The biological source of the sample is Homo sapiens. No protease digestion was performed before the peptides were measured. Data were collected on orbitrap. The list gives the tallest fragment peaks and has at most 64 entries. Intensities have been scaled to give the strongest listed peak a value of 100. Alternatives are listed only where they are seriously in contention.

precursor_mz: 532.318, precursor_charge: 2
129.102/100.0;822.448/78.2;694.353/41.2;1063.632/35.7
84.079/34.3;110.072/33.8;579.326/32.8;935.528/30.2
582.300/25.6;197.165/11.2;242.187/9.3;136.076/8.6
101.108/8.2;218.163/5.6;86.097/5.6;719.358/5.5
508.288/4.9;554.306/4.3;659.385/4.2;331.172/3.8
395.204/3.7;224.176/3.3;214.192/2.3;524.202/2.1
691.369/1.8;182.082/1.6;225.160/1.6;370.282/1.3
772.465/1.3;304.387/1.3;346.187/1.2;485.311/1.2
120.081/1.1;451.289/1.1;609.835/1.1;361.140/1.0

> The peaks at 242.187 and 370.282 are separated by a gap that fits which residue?
Subtraction gives 128.095, which matches the residue mass of lysine (K) (128.095).

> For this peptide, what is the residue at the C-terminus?
Tyrosine, Y.

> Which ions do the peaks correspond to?
182.082 -> y1 +Y | 395.204 -> y3 +GR | 508.288 -> y4 +I | 579.326 -> y5 +A | 694.353 -> y6 +D | 822.448 -> y7 +K | 935.528 -> y8 +I | 242.187 -> b2 +KI | 370.282 -> b3 +K | 485.311 -> b4 +D | 224.176 -> b2-H2O | 225.160 -> b2-NH3 | 101.108 -> a1 | 214.192 -> a2 | 1063.632 -> parent | 86.097 -> L/I immonium | 136.076 -> Y immonium

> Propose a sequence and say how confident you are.
KIKDAIGRY
Match confidence: almost certain

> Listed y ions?
y1, y3, y4, y5, y6, y7 and y8.

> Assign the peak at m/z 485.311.
It is b4 at m/z 485.311: the first 4 residues (KIKD), charge 1+.

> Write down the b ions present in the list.
b2, b3 and b4.